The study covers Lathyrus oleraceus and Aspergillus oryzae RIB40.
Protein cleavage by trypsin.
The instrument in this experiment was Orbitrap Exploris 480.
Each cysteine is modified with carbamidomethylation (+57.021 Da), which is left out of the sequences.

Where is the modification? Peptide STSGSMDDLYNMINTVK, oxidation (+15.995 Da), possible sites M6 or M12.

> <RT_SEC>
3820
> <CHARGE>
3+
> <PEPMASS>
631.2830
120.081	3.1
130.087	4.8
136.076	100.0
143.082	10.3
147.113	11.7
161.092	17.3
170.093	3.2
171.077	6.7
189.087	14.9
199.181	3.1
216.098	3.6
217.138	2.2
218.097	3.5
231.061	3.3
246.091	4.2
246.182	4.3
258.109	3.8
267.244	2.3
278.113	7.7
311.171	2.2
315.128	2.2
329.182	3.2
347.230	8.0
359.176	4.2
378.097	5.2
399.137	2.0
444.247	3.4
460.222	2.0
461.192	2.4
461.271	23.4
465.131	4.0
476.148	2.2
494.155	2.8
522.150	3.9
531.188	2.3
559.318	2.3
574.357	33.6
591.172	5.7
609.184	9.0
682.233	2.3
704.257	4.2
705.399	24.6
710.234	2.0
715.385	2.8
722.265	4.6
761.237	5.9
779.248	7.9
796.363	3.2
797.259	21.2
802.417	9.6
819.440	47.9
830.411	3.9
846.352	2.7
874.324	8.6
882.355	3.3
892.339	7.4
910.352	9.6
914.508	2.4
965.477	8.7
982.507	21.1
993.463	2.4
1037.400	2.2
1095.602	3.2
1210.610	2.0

Result: site M6, STSGSM(ox)DDLYNMINTVK. The observation of y6 at 705.399, b8 at 797.259 and y7 at 819.440 is consistent with M6 and inconsistent with M12.

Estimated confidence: 0.99
Assignments:
130.087,y1-NH3
136.076,Y immonium
147.113,y1
161.092,a2
171.077,b2-H2O
189.087,b2
216.098,internal-NT
218.097,internal-NM-CO
231.061,internal-DD
246.091,internal-NM
246.182,y2
258.109,b3-H2O
278.113,internal-YN
311.171,internal-INT-H2O
315.128,b4-H2O
329.182,internal-INT
347.230,y3
359.176,internal-NMI
378.097,internal-M(ox)DD
444.247,y4-NH3
460.222,internal-MINT
461.271,y4
465.131,internal-SM(ox)DD
574.357,y5
682.233,b7
705.399,y6
779.248,b8-H2O
797.259,b8
802.417,y7-NH3
819.440,y7
846.352,b9-CH4SO
882.355,a9
892.339,b9-H2O
910.352,b9
965.477,y8-NH3
982.507,y8
1095.602,y9
1210.610,y10